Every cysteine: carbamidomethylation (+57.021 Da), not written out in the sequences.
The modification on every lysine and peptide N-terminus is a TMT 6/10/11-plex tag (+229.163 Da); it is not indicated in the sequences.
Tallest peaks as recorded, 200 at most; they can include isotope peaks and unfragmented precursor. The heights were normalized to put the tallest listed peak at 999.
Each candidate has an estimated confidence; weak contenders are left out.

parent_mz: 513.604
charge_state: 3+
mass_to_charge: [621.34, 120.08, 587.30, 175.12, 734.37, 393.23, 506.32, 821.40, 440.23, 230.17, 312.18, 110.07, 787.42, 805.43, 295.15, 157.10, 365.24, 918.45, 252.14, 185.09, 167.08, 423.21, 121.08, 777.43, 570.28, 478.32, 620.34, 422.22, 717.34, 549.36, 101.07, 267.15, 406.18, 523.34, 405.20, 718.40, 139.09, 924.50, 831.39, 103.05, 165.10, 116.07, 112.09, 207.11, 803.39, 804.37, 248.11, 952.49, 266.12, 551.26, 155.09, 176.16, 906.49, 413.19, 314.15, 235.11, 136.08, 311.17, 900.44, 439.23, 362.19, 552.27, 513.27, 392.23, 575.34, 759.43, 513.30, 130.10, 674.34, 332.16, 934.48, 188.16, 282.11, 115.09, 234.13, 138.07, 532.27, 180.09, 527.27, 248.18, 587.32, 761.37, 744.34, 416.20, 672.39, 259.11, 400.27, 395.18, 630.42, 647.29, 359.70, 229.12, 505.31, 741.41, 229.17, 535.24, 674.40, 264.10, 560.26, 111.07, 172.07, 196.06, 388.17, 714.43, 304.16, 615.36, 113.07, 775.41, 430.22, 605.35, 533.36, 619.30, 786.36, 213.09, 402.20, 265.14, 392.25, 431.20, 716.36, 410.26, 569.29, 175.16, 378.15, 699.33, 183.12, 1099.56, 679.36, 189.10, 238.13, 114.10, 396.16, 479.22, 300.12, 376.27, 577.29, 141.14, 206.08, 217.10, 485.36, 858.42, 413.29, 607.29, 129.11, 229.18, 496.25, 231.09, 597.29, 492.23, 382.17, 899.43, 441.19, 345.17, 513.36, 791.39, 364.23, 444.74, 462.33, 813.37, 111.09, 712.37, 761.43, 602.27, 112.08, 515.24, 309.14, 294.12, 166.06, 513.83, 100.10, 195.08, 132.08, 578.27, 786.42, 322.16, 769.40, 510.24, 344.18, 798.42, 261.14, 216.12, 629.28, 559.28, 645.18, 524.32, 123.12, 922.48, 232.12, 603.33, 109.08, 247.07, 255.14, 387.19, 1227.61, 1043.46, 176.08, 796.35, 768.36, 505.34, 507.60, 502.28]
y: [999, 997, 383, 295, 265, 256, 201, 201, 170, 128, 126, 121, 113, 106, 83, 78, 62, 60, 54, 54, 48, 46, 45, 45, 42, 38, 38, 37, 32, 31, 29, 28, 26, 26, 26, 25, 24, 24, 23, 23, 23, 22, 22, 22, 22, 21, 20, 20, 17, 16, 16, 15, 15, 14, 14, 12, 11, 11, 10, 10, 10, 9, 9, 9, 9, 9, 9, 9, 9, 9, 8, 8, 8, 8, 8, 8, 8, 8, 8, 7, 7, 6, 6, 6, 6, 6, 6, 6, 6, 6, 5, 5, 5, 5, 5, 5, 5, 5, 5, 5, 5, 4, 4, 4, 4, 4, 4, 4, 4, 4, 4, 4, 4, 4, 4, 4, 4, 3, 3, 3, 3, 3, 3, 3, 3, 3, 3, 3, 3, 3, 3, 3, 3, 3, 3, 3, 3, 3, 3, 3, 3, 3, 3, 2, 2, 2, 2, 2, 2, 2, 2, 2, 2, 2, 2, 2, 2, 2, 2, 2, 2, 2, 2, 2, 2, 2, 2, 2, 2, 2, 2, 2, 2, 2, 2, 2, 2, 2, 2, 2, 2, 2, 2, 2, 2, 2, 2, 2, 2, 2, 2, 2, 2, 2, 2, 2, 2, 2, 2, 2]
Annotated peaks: y1 = 175.12; y2 = 312.18; y3 = 440.23; y4 = 587.30; y5 = 734.37; y6 = 821.40; y7 = 918.45; y8+++ = 345.17; b1 = 393.23; b2 = 506.32; b3 = 621.34; b4 = 718.40; b5 = 805.43; b6 = 952.49; b7 = 1099.56; b8 = 1227.61; y2-NH3 = 295.15; y3-H2O = 422.22; y3-NH3 = 423.21; y4-H2O = 569.29; y4-NH3 = 570.28; y5-NH3 = 717.34; y6-H2O = 803.39; y6-NH3 = 804.37; y6-H2O++ = 402.20; y7-H2O = 900.44; b3-H2O = 603.33; b5-H2O = 787.42; b6-H2O = 934.48; a1 = 365.24; a2 = 478.32; a5 = 777.43; a6 = 924.50; p-H2O+++ = 507.60; int PS-CO = 157.10; int PS-H2O = 167.08; int PS = 185.09; int SF-CO = 207.11; int DP = 213.09; int SF-H2O = 217.10; int LD = 229.12; int SF = 235.11; int QH-CO = 238.13; int QH = 266.12; int DPS-H2O = 282.11; int DPS = 300.12; int PSF-H2O = 314.15; int PSF = 332.16; int SFF = 382.17; int FQH = 413.19; int PSFF = 479.22; int FFQH = 560.26; int PSFFQ = 607.29; int PSFFQH = 744.34; Imm-Q = 101.07; Imm-H = 110.07; Imm-R-NH3 = 112.09; Imm-F = 120.08; Imm-R = 129.11; Imm-Y = 136.08; intact tag = 230.17; Imm-H iso1 = 111.07; Imm-F iso1 = 121.08
Matches:
1) YLDPSFFQHR (near certain, 99%)
PTMs: only the fixed ones | Formula: C70[13C]4H104N17[15N]O18 | Monoisotopic mass: 1537.7881 Da | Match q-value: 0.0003 | Species: Nematostella vectensis | Precursor neutral mass: 1537.790 Da

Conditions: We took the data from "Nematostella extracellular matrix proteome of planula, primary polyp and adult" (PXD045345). Sample origin: Nematostella vectensis. Sample details: material: decellularized mesoglea (extracellular matrix). Protease for the digest: trypsin. Run on Q Exactive.